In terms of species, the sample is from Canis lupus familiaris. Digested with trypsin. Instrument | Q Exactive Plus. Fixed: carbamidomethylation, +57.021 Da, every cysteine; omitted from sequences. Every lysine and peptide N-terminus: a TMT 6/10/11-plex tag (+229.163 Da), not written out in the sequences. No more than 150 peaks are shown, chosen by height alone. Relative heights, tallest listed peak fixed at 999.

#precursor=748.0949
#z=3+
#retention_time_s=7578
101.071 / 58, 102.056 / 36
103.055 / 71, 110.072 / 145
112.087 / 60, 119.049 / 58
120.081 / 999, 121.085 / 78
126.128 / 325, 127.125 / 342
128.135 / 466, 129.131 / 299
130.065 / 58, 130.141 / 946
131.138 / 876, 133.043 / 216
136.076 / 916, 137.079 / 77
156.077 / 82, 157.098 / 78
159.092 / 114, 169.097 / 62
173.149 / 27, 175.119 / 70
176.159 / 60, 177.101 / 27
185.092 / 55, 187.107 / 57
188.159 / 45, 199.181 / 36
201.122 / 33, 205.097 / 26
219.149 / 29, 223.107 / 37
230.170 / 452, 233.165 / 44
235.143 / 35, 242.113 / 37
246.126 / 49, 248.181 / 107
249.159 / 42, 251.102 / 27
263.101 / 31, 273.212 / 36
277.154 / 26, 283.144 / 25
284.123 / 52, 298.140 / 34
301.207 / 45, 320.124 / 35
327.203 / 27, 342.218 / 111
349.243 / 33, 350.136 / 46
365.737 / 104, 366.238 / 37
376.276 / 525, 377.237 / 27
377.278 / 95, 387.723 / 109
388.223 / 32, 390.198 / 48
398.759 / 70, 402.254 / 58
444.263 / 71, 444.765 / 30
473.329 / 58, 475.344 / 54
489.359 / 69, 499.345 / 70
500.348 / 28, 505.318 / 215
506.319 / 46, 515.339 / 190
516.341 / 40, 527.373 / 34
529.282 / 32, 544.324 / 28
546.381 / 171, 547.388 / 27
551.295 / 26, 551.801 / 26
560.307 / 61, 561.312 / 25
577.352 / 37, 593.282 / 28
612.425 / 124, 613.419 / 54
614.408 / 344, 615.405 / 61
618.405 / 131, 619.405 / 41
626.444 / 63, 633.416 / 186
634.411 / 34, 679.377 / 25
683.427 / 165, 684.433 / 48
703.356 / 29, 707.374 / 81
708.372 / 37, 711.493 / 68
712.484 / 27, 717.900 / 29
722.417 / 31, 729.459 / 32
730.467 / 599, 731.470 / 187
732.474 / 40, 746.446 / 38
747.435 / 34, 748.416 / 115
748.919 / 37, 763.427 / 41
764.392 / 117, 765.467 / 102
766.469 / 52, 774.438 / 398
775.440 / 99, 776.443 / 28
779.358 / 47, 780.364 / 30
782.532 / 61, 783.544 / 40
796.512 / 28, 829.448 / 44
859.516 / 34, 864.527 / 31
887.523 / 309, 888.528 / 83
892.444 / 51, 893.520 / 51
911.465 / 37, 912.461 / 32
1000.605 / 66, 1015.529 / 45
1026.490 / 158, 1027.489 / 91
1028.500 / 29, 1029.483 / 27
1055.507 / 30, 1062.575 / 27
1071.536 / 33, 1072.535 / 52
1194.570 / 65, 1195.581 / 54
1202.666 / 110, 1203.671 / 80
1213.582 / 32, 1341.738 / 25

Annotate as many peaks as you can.
120.081,Imm-F
130.141,reporter
136.076,Imm-Y
131.138,reporter
730.467,y5
376.276,y1
128.135,reporter
230.170,cleaved tag
774.438,b5
614.408,b4
127.125,reporter
126.128,reporter
887.523,b6
129.131,reporter
133.043,Imm-C(cam)
515.339,b3
731.470,y5 isotope
633.416,y4
546.381,y3
1202.666,b9
365.737,y5 2+
775.440,b5 isotope
377.278,y1 isotope
888.528,b6 isotope
1203.671,b9 isotope
121.085,Imm-F isotope
157.098,int. PS-CO
137.079,Imm-Y isotope
489.359,y2
1000.605,b7
615.405,y4-H2O
402.254,b2
185.092,int. PS
350.136,int. SDF
301.207,b1
516.341,b3 isotope
732.474,y5 2nd isotope
746.446,a5
242.113,int. PSG
366.238,y5 2+ isotope
273.212,a1
201.122,int. IS
263.101,int. DF
776.443,b5 2nd isotope
547.388,y3 isotope

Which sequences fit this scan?
ATLVCLISDFYPSGLK [very high]
Looks chimeric with: M[Oxidation]DTWLYLGYEYVTALR, charge 3, m/z 747.05; its peaks: y1 175.119, b3 593.282, y6 722.417, b4 779.358, b5 892.444, b6 1055.507